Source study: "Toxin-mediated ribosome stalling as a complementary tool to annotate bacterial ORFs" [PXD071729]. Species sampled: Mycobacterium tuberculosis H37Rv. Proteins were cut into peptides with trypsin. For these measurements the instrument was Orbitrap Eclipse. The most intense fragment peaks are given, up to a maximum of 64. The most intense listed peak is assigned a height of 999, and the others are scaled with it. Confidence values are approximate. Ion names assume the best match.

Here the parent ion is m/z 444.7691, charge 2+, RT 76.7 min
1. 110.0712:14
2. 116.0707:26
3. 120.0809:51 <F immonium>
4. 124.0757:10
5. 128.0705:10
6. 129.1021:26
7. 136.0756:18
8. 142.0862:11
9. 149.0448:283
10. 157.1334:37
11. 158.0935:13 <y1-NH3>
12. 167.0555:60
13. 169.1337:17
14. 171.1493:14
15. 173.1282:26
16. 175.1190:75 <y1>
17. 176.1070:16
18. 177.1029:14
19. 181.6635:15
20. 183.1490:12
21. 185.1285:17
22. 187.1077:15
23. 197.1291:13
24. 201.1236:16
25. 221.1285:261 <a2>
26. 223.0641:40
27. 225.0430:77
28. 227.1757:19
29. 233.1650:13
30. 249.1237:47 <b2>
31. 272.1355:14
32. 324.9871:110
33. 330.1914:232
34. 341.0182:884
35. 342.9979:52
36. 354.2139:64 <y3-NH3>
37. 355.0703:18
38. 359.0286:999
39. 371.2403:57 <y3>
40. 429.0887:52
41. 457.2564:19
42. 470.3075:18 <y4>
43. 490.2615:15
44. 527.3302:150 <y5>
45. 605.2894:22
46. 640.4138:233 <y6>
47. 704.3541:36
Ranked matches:
1. TFLGVPVR | 99%
Mods: none
Error: +0.9 ppm
Bond coverage: 5 of 7
Order not shown by the fragments: T1-F2, P6-V7